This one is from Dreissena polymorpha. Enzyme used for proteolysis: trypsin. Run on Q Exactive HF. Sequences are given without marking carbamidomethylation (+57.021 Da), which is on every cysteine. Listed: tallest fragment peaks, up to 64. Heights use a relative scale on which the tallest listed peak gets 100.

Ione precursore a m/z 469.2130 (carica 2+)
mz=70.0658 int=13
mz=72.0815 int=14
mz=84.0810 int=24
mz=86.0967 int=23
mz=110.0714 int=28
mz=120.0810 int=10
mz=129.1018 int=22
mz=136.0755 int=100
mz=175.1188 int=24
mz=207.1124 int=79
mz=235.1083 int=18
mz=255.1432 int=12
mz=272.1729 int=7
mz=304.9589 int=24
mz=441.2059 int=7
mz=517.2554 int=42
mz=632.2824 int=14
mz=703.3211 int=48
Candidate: AYADMNPR
Confidence: 99%
PTMs: none; Matched intensity: 70%; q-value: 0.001; From protein: Uncharacterized protein (DPMN_135413, A0A9D4JCT8); Residues: 163-170; Species: Dreissena polymorpha; Residues whose order the peaks leave open: A1-Y2, M5-N6
Assigned peaks:
mz=70.0658 int=13 imm P
mz=72.0815 int=14 ?
mz=84.0810 int=24 ?
mz=86.0967 int=23 ?
mz=110.0714 int=28 ?
mz=120.0810 int=10 ?
mz=129.1018 int=22 ?
mz=136.0755 int=100 imm Y
mz=175.1188 int=24 y1
mz=207.1124 int=79 a2
mz=235.1083 int=18 b2
mz=255.1432 int=12 y2-NH3
mz=272.1729 int=7 y2
mz=304.9589 int=24 ?
mz=441.2059 int=7 ?
mz=517.2554 int=42 y4
mz=632.2824 int=14 y5
mz=703.3211 int=48 y6